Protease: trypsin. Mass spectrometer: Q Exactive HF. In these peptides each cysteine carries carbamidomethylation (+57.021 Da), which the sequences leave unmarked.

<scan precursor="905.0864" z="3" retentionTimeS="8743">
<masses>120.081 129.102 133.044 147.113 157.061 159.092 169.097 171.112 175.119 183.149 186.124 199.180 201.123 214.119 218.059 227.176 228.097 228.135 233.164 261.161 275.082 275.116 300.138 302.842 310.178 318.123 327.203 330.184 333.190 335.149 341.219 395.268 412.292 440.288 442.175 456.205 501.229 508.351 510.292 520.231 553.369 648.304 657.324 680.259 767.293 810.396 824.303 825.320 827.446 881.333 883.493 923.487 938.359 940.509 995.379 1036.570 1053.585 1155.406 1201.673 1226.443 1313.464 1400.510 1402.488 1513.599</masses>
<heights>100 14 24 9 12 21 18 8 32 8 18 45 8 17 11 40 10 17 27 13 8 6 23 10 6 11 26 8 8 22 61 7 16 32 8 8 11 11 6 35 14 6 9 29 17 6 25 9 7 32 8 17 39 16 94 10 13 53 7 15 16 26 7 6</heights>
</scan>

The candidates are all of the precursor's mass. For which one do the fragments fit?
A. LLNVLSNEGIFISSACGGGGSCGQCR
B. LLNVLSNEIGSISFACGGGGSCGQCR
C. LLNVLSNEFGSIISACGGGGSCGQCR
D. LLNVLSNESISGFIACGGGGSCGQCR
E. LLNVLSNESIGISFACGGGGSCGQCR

A, which is LLNVLSNEGIFISSACGGGGSCGQCR. b and y ions matched to peaks: 21 for A, 17 for B, 17 for C, 16 for D and 16 for E.

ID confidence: 99%
Ion assignments: imm F at 120.081 | imm C(cam) at 133.044 | int GI at 171.112 | y1+ at 175.119 | int NV-CO at 186.124 | a2+ at 199.180 | int LS at 201.123 | int NV at 214.119 | int CG at 218.059 | b2+ at 227.176 | int LN at 228.135 | int IF-CO at 233.164 | int IF at 261.161 | int CGG at 275.082 | y2-NH3+ at 318.123 | int LNV at 327.203 | y2+ at 335.149 | b3+ at 341.219 | a4+ at 412.292 | b4+ at 440.288 | y4+ at 520.231 | b5+ at 553.369 | y5+ at 680.259 | y6+ at 767.293 | y7+ at 824.303 | y8+ at 881.333 | b8+ at 883.493 | b9-NH3+ at 923.487 | y9+ at 938.359 | b9+ at 940.509 | y10+ at 995.379 | b10-NH3+ at 1036.570 | b10+ at 1053.585 | y11+ at 1155.406 | y12+ at 1226.443 | y13+ at 1313.464 | y14+ at 1400.510 | y15+ at 1513.599